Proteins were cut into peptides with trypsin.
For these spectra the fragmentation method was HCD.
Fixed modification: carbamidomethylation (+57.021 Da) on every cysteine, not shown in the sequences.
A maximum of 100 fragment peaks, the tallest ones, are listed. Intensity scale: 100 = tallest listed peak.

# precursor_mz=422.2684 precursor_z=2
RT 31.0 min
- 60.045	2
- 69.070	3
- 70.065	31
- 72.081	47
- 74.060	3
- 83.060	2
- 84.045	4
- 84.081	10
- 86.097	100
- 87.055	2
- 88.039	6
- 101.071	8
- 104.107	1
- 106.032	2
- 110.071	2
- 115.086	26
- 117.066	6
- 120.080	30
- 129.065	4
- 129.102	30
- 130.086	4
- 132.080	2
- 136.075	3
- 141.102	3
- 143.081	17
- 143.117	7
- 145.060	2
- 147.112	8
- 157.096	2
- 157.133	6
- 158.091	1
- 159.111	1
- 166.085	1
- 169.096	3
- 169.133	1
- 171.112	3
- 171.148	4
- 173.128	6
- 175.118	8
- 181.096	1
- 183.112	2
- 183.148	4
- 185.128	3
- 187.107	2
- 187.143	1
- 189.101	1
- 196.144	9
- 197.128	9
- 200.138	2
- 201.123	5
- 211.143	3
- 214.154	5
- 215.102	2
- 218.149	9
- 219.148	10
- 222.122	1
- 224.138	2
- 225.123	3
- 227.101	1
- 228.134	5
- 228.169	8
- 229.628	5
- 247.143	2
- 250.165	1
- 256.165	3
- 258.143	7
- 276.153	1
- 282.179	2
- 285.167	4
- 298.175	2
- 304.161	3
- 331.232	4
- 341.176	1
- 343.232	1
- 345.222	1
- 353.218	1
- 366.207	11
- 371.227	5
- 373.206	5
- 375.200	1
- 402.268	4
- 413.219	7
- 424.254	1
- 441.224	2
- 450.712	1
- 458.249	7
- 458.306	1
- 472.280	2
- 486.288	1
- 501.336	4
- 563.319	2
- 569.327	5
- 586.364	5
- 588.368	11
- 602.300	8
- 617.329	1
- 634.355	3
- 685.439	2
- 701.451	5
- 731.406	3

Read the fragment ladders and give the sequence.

The neutral mass calculated from the precursor m/z 422.2684 and charge 2+ is 842.522 Da.

Reading the y ions from the C-terminus, with water plus a proton (19.018) as the start:
y1 147.112: +128.094 = K
y2 218.149: +71.037 = A
y3 331.232: +113.083 = L/I
y4 402.268: +71.036 = A
y5 501.336: +99.068 = V
y6 588.368: +87.032 = S
y7 701.451: +113.083 = L/I
The last y ion falls 142.08 short of MH+, which corresponds to a mass that would fit A + A

Reading the b ions from the N-terminus, with a proton (1.007) as the start:
b2 143.081: +142.074 = a mass that would fit A + A
b3 256.165: +113.084 = L/I

Partial sequence: [142.074 Da]LSVALAK. L = Leu or Ile.

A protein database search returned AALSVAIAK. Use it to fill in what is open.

142.074 = AA (calculated 142.074)
Peptide mass: 842.523 Da (calculated).

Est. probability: 99%
Fragment ions: y(1) = 147.112, y(2) = 218.149, y(3) = 331.232, y(4) = 402.268, y(5) = 501.336, y(6) = 588.368, y(7) = 701.451, b(2) = 143.081, b(3) = 256.165, y(1)-H2O = 129.102, y(1)-NH3 = 130.086, y(2)-H2O = 200.138, y(2)-NH3 = 201.123, b(5)-H2O = 424.254, a(2) = 115.086, a(3) = 228.169, int(VA-CO) = 143.117, int(AL-CO) = 157.133, int(SV-CO) = 159.111, int(SV-H2O) = 169.096, int(VA) = 171.112, int(AL) = 185.128, int(SV) = 187.107, int(SVA) = 258.143, int(ALSV) = 371.227, immonium S = 60.045, immonium V = 72.081, immonium K-NH3 = 84.081, immonium L/I = 86.097